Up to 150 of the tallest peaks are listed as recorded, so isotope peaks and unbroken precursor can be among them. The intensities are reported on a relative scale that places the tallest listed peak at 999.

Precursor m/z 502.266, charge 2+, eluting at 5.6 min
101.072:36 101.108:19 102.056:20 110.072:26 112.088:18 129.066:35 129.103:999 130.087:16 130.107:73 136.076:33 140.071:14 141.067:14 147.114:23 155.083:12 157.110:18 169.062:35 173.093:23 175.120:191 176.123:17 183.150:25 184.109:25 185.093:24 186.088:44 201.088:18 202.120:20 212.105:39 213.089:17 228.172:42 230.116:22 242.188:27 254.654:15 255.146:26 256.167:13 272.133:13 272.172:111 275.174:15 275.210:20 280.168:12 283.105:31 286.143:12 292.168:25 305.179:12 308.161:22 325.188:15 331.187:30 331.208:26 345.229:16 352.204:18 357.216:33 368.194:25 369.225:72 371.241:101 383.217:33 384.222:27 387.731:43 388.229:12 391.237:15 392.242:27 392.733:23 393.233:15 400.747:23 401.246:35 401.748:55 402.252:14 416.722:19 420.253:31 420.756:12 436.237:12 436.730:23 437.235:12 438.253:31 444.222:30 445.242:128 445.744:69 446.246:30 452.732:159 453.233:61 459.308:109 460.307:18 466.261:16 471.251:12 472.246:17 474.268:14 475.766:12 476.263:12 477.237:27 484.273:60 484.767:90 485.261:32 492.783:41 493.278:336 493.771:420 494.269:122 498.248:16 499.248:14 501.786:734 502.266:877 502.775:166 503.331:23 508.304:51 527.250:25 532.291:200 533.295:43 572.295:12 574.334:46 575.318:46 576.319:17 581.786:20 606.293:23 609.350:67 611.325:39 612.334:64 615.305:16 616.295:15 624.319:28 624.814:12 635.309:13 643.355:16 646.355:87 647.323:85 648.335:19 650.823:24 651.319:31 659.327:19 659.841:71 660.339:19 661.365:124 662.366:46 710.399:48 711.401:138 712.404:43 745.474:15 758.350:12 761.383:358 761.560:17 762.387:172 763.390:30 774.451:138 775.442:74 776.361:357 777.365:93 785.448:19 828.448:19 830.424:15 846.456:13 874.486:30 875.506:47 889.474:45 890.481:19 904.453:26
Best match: VKEDYPPR (99%)
Mods: none
Formula: C45H70N12O14
Monoisotopic mass: 1002.5134 Da
Explained intensity: 27%
Backbone bonds with an ion: 7 of 7
Organism: Acididesulfobacillus acetoxydans
Precursor neutral mass: 1002.517 Da
Order taken from the database: none
Fragment assignments: 101.108: K immonium, 102.056: E immonium, 112.088: R-NH3 immonium, 136.076: Y immonium, 157.110: y1-H2O, 175.120: y1, 176.123: y1 isotope, 228.172: b2, 255.146: y2-NH3, 272.172: y2, 352.204: y3-NH3, 357.216: b3, 369.225: y3, 444.222: y7-NH3++, 452.732: y7++, 453.233: y7++ isotope, 472.246: b4, 502.266: precursor++, 532.291: y4, 533.295: y4 isotope, 635.309: b5, 647.323: y5, 758.350: y6-H2O, 776.361: y6, 777.365: y6 isotope, 904.453: y7

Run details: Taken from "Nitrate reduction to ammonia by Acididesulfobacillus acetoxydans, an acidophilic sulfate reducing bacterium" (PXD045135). Sample origin: Acididesulfobacillus acetoxydans. Sample conditions: strain: DSM 29876; material: cells; medium: anoxic basal medium with glycerol and yeast extract; time: mid-exponential phase; treatment: nitrate as electron acceptor (20 mM nitrate). Digestion of the proteins employed trypsin. The fragmentation method was HCD, and the measurements were made on Orbitrap Exploris 480.